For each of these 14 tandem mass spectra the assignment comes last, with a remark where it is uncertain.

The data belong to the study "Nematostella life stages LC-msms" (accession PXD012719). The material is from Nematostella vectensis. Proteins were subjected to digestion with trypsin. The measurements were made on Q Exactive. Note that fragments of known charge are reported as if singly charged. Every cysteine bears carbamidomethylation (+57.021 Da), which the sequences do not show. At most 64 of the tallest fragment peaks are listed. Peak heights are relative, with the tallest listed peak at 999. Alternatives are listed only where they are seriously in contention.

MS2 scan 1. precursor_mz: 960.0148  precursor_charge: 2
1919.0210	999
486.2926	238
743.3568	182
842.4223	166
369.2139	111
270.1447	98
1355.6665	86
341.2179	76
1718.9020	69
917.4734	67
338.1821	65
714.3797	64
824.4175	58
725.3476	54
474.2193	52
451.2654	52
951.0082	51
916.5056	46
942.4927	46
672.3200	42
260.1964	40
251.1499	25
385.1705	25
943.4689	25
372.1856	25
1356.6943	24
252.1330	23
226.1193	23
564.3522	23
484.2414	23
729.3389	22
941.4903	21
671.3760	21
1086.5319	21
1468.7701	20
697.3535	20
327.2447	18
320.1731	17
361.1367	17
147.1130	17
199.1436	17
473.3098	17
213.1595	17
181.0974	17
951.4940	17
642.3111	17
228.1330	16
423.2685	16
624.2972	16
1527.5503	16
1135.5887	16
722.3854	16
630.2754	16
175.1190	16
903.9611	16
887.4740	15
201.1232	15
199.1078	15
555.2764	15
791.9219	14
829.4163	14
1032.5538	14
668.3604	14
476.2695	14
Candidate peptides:
1. ISHLIGHEGEGSLLSELK, probability 90%
Assignments:
prec+	1919.0210
y13+	1355.6665
y16+	1718.9020
b3+	338.1821
b4+	451.2654
prec-H2O++	951.0082
y2+	260.1964
b5+	564.3522
y14+	1468.7701
b3-H2O+	320.1731
y1+	147.1130
prec-NH3++	951.4940
a4+	423.2685
b14++	722.3854
b8+	887.4740
b2+	201.1232
y10+	1032.5538
y4+	476.2695

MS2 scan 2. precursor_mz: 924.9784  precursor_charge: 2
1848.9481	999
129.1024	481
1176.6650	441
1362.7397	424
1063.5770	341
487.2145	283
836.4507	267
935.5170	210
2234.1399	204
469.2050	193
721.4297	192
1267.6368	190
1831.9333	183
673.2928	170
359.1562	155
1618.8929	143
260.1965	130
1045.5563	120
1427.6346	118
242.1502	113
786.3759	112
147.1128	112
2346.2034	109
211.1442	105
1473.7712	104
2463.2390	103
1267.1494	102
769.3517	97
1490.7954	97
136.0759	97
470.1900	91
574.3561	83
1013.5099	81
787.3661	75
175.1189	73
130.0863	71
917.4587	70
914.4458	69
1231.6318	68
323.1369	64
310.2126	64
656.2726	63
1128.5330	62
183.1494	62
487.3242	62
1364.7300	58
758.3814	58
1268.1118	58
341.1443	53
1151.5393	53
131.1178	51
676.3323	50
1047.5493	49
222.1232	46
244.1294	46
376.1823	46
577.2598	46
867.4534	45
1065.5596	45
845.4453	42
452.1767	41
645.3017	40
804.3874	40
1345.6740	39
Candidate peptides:
1. DDKQWLQVDFSNIIK, probability 99%
Assignments:
prec+	1848.9481
y1-H2O+	129.1024
y10+	1176.6650
y11+	1362.7397
y9+	1063.5770
b4+	487.2145
y7+	836.4507
y8+	935.5170
b4-H2O+	469.2050
y6+	721.4297
b5+	673.2928
b3+	359.1562
y13+	1618.8929
y2+	260.1965
internal LQ	242.1502
b6+	786.3759
y1+	147.1128
y12-NH3+	1473.7712
b6-NH3+	769.3517
y12+	1490.7954
b4-NH3+	470.1900
y5+	574.3561
b8+	1013.5099
y1-NH3+	130.0863
b5-NH3+	656.2726
b9+	1128.5330
y4+	487.3242
a6+	758.3814
b3-H2O+	341.1443
internal DK	244.1294
a5+	645.3017

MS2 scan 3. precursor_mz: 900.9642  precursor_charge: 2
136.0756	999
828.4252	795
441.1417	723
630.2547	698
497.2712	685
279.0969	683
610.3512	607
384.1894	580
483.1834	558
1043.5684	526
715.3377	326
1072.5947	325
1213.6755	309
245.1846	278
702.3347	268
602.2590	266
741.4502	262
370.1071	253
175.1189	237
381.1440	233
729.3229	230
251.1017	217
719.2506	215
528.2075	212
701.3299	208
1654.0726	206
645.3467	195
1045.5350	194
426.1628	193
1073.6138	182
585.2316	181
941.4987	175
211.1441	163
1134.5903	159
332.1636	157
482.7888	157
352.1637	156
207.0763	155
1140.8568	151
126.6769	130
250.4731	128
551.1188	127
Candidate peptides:
1. DYFGFVPSFPSAQLLI, probability 90%
Assignments:
imm. Y	136.0756
b5+	630.2547
internal PSAQL	497.2712
b2+	279.0969
internal PSAQLL	610.3512
internal PSAQ	384.1894
b4+	483.1834
y10+	1072.5947
y2+	245.1846
a5+	602.2590
y7+	741.4502
b6+	729.3229
a2+	251.1017
a6+	701.3299
b3+	426.1628
internal FGF	352.1637

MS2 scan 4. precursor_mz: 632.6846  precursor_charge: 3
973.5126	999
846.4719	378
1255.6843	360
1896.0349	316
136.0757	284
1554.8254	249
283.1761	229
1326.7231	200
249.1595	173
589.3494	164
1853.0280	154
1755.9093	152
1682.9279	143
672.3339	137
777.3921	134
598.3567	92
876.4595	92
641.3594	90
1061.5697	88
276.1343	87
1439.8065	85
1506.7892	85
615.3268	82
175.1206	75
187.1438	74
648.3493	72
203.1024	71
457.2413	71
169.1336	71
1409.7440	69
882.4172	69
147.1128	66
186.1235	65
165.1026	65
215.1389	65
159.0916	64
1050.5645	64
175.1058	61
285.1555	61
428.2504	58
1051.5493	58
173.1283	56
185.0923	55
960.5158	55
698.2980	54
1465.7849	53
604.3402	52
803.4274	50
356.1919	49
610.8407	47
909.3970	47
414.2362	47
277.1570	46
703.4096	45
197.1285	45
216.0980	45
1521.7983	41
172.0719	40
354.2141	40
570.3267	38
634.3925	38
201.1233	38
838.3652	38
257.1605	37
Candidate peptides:
1. (carb)-GLKDIAPGKPVECVITR, probability 80%
Assignments:
y8+	973.5126
y11+	1255.6843
prec+	1896.0349
y14+	1554.8254
internal PGK	283.1761
y12+	1326.7231
y15+	1682.9279
y6+	777.3921
y7+	876.4595
b6+	641.3594
y13+	1439.8065
y1+	175.1206
y5+	648.3493
b4+	457.2413
a2+	186.1235
internal KDIA	428.2504
b5-NH3++	277.1570
internal APGK	354.2141
b5+	570.3267

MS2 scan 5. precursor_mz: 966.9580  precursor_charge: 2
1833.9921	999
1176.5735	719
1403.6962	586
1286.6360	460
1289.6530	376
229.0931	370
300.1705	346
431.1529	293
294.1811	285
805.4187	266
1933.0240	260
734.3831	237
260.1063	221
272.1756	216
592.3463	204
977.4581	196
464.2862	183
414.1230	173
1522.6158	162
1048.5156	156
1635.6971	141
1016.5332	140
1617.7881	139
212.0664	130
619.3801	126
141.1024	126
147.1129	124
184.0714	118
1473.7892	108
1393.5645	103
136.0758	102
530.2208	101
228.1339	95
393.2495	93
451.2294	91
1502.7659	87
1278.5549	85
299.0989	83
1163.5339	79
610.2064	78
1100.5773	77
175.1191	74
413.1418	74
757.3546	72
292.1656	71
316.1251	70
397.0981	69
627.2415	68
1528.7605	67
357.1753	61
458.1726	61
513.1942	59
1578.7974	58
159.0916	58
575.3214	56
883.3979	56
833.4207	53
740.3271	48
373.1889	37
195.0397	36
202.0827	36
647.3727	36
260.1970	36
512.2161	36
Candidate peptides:
1. NNSDVNLCN(-nh3)DLVQAVFK, probability 70%
Assignments:
y10+	1176.5735
y12+	1403.6962
y11+	1289.6530
b2+	229.0931
b4+	431.1529
y2+	294.1811
y5+	592.3463
y4+	464.2862
b4-NH3+	414.1230
y9+	1016.5332
y14+	1617.7881
b2-NH3+	212.0664
y1+	147.1129
internal NS-H2O	184.0714
b5+	530.2208
internal NL	228.1339
y3+	393.2495
y13+	1502.7659
b3-NH3+	299.0989
b4-H2O+	413.1418
b7+	757.3546
b3+	316.1251
b6-NH3+	627.2415
b5-NH3+	513.1942
y5-NH3+	575.3214
b7-NH3+	740.3271
internal NS	202.0827

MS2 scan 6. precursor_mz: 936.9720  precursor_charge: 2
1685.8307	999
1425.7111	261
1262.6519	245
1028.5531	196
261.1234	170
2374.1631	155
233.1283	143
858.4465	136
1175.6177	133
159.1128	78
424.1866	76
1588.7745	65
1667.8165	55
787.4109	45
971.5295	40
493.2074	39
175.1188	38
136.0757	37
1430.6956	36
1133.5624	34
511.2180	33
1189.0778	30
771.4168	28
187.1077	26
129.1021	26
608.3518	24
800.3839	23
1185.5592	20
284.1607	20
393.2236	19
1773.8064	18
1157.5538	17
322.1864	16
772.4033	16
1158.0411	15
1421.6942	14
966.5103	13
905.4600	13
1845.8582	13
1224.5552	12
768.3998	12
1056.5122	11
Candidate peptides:
1. SVPYYSFGLSYSKAFR picked at isotope +1, probability 99%
Assignments:
y14+	1685.8307
y12+	1425.7111
y11+	1262.6519
y9+	1028.5531
internal PY	261.1234
internal PY-CO	233.1283
y7+	858.4465
y10+	1175.6177
a2+	159.1128
internal PYY	424.1866
y13+	1588.7745
y14-H2O+	1667.8165
y8+	971.5295
y1+	175.1188
imm. Y	136.0757
internal PYYS	511.2180
y6+	771.4168
b2+	187.1077
y5+	608.3518
b3+	284.1607
y3+	393.2236
y2+	322.1864

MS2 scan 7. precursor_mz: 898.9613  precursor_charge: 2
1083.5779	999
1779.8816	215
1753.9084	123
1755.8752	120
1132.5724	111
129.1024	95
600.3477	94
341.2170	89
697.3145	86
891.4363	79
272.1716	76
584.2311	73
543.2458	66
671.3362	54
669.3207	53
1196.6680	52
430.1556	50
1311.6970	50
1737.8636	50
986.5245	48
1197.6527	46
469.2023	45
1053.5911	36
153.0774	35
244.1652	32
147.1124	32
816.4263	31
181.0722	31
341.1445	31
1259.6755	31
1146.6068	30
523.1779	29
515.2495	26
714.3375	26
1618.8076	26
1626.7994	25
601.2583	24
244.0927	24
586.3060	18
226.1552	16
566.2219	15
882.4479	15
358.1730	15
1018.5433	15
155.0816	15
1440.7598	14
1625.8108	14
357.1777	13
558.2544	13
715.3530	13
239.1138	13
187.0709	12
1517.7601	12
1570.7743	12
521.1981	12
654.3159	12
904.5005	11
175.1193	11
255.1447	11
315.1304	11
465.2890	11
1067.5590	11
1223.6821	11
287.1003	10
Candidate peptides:
1. (carb)-KGEQDIPGLTDNTIPR, probability 75%
2. K(carb)GEQDIPGLTDNTIPR, probability 15%
Same sequence; the site is what is uncertain.
Assignments for the leading candidate:
y10+	1083.5779
y5+	600.3477
b6-NH3+	697.3145
y2+	272.1716
b5-NH3+	584.2311
y11+	1196.6680
internal GEQD	430.1556
y12+	1311.6970
y9+	986.5245
b4-NH3+	469.2023
y7+	816.4263
b3-NH3+	341.1445
b6+	714.3375
b5+	601.2583
internal QD	244.0927
b3+	358.1730
internal PG	155.0816
y15+	1625.8108
internal QDI	357.1777
internal GE	187.0709
y1+	175.1193
y2-NH3+	255.1447
internal GEQ	315.1304

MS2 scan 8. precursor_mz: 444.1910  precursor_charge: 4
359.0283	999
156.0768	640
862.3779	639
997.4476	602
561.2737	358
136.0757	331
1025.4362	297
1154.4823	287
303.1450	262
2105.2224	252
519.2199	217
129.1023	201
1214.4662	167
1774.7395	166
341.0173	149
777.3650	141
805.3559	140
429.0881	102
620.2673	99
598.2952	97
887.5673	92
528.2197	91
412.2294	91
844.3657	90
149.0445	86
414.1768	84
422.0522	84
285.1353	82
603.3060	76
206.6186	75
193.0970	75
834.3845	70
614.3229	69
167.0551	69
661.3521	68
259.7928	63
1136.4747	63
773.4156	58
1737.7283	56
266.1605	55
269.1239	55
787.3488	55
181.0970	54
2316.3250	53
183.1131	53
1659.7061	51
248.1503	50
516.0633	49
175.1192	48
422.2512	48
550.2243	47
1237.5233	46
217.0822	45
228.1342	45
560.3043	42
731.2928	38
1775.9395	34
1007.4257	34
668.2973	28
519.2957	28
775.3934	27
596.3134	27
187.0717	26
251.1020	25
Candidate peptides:
1. HKSEGEHGYETSEFH, probability 99%
Assignments:
y1+	156.0768
b8+	862.3779
a9+	997.4476
imm. Y	136.0757
b9+	1025.4362
b10+	1154.4823
y2+	303.1450
y4+	519.2199
a7+	777.3650
b7+	805.3559
y5+	620.2673
b8-H2O+	844.3657
y3-H2O+	414.1768
y2-H2O+	285.1353
a8+	834.3845
b10-H2O+	1136.4747
b2+	266.1605
b7+++	269.1239
b7-H2O+	787.3488
b2-H2O+	248.1503
b11-H2O+	1237.5233
internal SE	217.0822
y6-H2O+	731.2928
b9-H2O+	1007.4257
b6+	668.2973
internal EG	187.0717

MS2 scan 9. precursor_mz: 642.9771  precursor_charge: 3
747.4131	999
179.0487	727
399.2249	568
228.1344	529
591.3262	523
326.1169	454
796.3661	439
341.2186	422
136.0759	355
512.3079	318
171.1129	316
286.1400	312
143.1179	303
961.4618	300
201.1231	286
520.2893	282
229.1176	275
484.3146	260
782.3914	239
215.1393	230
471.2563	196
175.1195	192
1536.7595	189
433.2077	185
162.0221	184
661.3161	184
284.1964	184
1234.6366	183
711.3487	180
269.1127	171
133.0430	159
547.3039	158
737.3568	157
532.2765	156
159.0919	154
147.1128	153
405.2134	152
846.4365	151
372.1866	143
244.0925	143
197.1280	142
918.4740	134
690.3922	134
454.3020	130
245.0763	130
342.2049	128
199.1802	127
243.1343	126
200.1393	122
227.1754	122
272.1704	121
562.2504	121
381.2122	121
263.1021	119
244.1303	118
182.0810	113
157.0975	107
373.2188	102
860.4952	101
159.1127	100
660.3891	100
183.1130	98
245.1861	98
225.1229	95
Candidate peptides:
1. VADFVEIEDIGDKAVFC, probability 99%
Assignments:
y1+	179.0487
y2+	326.1169
y7+	796.3661
b2+	171.1129
b3+	286.1400
a2+	143.1179
b4+	433.2077
b6+	661.3161
imm. C(cam)	133.0430
b5+	532.2765
a4+	405.2134
internal GDKA	372.1866
internal VEI	342.2049

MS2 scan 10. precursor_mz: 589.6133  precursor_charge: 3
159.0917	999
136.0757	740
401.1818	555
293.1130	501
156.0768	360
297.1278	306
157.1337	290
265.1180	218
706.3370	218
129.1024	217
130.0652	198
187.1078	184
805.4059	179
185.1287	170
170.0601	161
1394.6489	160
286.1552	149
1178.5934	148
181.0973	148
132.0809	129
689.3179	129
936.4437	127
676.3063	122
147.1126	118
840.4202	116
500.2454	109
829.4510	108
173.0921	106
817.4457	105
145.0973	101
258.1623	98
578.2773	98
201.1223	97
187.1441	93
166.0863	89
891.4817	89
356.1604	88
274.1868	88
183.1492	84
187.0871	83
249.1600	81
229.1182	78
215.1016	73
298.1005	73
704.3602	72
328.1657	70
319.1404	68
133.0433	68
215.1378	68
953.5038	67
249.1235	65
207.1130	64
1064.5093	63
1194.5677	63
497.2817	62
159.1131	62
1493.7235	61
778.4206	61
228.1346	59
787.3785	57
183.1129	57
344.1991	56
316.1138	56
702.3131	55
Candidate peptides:
1. WSVAENTFRPPYYH, probability 85%
Assignments:
imm. W	159.0917
imm. Y	136.0757
y1+	156.0768
y11+	1394.6489
y11-NH3++	689.3179
y5+	676.3063
y2+	319.1404
y9+	1194.5677
y12+	1493.7235

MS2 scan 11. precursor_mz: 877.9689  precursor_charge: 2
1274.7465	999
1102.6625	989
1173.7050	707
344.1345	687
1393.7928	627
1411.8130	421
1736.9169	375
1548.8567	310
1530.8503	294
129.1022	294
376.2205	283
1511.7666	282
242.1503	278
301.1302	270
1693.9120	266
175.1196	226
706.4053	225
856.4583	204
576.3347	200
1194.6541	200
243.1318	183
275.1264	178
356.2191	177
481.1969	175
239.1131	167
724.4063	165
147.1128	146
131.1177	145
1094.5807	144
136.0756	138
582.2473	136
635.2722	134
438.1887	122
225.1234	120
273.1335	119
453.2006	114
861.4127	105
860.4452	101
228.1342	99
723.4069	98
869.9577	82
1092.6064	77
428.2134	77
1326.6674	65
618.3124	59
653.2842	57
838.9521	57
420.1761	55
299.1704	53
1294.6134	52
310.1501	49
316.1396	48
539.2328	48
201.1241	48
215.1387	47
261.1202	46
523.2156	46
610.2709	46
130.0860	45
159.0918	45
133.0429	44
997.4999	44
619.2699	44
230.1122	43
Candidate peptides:
1. (carb)-YHHTAPINLLYTLR, probability 35%
Assignments:
y11+	1274.7465
y9+	1102.6625
y10+	1173.7050
b2+	344.1345
y12-H2O+	1393.7928
y12+	1411.8130
y13+	1548.8567
y13-H2O+	1530.8503
y1+	175.1196
y12++	706.4053
internal HH	275.1264
b3+	481.1969
internal HT	239.1131
imm. Y	136.0756
b4+	582.2473
b5-H2O+	635.2722
a3+	453.2006
internal IN	228.1342
b5+	653.2842
internal HTA	310.1501
a2+	316.1396
internal TL	215.1387

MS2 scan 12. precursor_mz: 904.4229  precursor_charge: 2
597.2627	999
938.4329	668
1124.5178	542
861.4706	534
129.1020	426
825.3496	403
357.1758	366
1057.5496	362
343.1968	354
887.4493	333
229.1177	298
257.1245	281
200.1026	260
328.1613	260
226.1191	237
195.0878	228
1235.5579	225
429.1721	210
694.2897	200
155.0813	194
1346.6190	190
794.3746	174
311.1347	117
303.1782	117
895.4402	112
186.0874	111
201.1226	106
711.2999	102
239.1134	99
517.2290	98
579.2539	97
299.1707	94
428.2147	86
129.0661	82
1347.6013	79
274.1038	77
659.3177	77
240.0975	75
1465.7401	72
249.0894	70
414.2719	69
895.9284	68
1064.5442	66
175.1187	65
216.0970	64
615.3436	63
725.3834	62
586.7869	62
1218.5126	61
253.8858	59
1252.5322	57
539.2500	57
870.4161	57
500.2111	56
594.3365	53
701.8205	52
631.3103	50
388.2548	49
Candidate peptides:
1. VEQAQQWLNNPAGDHT, probability 99%
Assignments:
y6+	597.2627
y9+	938.4329
y10+	1124.5178
y8+	825.3496
b3+	357.1758
b2+	229.1177
y2+	257.1245
internal QA	200.1026
internal QAQ	328.1613
internal PAG	226.1191
y11-NH3+	1235.5579
y4+	429.1721
a2+	201.1226
y7+	711.2999
y2-H2O+	239.1134
y6-H2O+	579.2539
b4+	428.2147
internal AG	129.0661
b5-NH3+	539.2500
b7+	870.4161
y5+	500.2111

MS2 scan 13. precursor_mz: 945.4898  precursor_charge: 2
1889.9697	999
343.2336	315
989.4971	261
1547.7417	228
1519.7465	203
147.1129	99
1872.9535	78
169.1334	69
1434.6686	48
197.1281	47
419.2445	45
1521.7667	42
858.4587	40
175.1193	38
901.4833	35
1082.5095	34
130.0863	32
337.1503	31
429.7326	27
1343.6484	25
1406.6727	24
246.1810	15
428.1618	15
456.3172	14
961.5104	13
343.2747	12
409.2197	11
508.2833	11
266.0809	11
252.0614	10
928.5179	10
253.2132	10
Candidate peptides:
1. RFLGAAGNAMPTSCIPVK, probability 90%
Assignments:
prec+	1889.9697
y3+	343.2336
b10+	989.4971
b15+	1547.7417
a15+	1519.7465
y1+	147.1129
b14+	1434.6686
b9+	858.4587
y8+	901.4833
y1-NH3+	130.0863
b9++	429.7326
a14+	1406.6727
y2+	246.1810
y4+	456.3172

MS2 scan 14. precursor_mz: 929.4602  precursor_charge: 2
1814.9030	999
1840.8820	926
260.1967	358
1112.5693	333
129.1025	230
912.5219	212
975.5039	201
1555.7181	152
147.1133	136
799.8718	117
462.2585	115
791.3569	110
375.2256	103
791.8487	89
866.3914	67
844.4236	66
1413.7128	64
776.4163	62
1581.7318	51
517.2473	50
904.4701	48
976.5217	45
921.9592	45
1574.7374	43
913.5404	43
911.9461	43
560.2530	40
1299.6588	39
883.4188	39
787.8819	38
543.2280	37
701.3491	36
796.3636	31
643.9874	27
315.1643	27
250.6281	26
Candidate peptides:
1. (carb)-KLCDSVHAQSNLSDIK, probability 60%
2. K(carb)LCDSVHAQSNLSDIK, probability 15%
Same sequence; the site is what is uncertain.
Assignments for the leading candidate:
y2+	260.1967
y10+	1112.5693
y1-H2O+	129.1025
y9+	975.5039
y14-H2O+	1555.7181
y1+	147.1133
b14++	799.8718
y4+	462.2585
b14-NH3++	791.3569
y3+	375.2256
b7-NH3+	866.3914
y13+	1413.7128
y7+	776.4163
y8+	904.4701
b4+	560.2530
b7+	883.4188
b4-NH3+	543.2280